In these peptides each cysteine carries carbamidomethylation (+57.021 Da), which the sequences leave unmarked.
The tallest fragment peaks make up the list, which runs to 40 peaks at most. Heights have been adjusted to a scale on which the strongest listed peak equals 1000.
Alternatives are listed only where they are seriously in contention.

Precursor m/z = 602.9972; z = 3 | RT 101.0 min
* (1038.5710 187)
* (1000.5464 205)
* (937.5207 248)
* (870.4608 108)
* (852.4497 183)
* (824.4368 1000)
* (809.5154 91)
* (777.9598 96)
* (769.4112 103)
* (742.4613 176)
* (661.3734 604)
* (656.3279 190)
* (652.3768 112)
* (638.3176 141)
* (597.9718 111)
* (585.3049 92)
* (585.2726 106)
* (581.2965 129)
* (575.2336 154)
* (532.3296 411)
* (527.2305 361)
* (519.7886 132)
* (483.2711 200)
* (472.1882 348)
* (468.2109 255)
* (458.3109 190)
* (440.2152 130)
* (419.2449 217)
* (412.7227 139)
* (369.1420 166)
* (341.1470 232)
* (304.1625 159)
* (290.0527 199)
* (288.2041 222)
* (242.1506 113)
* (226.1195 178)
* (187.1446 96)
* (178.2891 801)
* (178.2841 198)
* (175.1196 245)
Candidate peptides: {"EAADVLGLTLYELMLR": "99%"}
Error: +5.6 ppm | Intensity explained: 53% | Bonds covered: 9 of 15 | From protein: Bifunctional NAD(P)H-hydrate repair enzyme Nnr (nnr, P31806) | Species: Escherichia coli
Matched peaks:
y1: 175.1196
y2: 288.2041
b4-H2O: 369.1420
y6²⁺: 412.7227
y3: 419.2449
b5-H2O: 468.2109
y8²⁺: 519.7886
y4: 532.3296
b6-H2O: 581.2965
b7-H2O: 638.3176
y11-H2O²⁺: 652.3768
b7: 656.3279
y5: 661.3734
b8: 769.4112
y6: 824.4368
b9-H2O: 852.4497
b9: 870.4608
y7: 937.5207
y8: 1038.5710
Likely interfering peptide: GLALLDLIEEGNLGLIR, charge 3, m/z 603.69; its peaks: b3 242.1506, y4 458.3109, y7 742.4613, b8 809.5154, y9 1000.5464

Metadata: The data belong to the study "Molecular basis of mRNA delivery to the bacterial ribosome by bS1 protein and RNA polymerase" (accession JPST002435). The specimen is from Escherichia coli. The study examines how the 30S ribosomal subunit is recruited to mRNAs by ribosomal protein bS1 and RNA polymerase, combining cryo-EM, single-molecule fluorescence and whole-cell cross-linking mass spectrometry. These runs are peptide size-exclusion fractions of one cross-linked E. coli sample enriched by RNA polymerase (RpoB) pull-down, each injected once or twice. The sample: fraction: peptide SEC fraction 8. The digest was prepared with trypsin. Which instrument and fragmentation? Orbitrap Fusion Lumos and HCD.